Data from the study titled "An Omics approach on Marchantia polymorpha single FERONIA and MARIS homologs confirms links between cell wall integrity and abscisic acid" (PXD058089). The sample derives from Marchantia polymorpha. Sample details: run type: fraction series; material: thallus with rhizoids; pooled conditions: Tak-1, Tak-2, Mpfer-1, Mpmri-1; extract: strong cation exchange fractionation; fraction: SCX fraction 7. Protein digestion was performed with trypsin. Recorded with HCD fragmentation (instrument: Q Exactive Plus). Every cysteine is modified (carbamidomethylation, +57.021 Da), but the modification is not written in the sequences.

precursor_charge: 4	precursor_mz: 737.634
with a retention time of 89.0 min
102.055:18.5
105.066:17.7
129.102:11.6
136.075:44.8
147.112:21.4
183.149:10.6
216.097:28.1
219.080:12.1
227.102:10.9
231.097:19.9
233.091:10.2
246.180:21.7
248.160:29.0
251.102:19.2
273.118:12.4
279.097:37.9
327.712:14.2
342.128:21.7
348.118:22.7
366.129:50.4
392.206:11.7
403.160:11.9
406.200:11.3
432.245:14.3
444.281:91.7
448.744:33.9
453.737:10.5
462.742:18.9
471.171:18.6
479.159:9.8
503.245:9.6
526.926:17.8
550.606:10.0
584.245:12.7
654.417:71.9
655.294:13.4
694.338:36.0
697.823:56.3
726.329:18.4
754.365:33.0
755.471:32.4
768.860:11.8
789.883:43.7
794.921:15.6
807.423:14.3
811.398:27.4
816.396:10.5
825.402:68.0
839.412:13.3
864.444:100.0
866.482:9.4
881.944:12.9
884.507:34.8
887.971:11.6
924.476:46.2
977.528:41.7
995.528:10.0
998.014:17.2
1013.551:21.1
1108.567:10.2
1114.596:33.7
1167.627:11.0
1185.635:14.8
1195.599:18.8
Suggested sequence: HDKETSLLPEDELAALATEETPLPVTK (prob. 99%)
PTMs: none; Chemical formula: C129H211N31O47; Share of listed intensity explained: 55%; Order not fixed by the main ion series: H1-L7, P9-E12, P22-L23, P24-V25
Assignments: 147.112 [y1], 248.160 [y2], 444.281 [y4], 654.417 [y6], 327.712 [y6 2+], 755.471 [y7], 884.507 [y8], 1013.551 [y9], 1114.596 [y10], 1185.635 [y11], 811.398 [b7], 406.200 [b7 2+], 924.476 [b8], 462.742 [b8 2+], 697.823 [b12 2+], 754.365 [b13 2+], 503.245 [b13 3+], 789.883 [b14 2+], 526.926 [b14 3+], 825.402 [b15 2+], 550.606 [b15 3+], 881.944 [b16 2+], 129.102 [y1-H2O], 1167.627 [y11-H2O], 453.737 [b8-H2O 2+], 816.396 [b15-H2O 2+], 227.102 [int. PE], 231.097 [int. ET], 342.128 [int. PED], 471.171 [int. PEDE], 655.294 [int. PEDELA], 102.055 [imm. E]
Probably mixed in: YDSMLGIFDADVK, 2+, precursor 737.35. Ions: 246.180 [y2], 279.097 [b2], 366.129 [b3], 432.245 [y4], 694.338 [y6], 807.423 [y7], 864.444 [y8], 977.528 [y9], 1108.567 [y10], 1195.599 [y11]